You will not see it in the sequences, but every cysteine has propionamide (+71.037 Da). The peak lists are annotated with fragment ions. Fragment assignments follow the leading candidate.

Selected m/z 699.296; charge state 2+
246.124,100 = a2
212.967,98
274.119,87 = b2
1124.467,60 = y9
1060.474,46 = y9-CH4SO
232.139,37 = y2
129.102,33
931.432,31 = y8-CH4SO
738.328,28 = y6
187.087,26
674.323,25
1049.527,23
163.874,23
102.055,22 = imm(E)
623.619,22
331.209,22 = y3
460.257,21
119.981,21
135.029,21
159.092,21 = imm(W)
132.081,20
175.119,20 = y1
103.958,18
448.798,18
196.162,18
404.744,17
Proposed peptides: {"SWEEQM[+15.9949]MEVGR": "favoured, 65%", "SWEEQMM[+15.9949]EVGR": "outside chance, 30%"}
From protein: Transcription factor A, mitochondrial (TFAM, Q0II87) | Protein's organism: Bos taurus | Observed mass: 1396.577 Da

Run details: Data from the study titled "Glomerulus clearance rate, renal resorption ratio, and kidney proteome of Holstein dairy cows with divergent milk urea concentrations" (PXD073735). The sample is from Bos taurus. Experimental condition: strain: German Holstein; material: kidney cortex and medulla; medium: total mixed ration, 15% crude protein. Protease for the digest: trypsin. Note that the instrument was Q Exactive HF.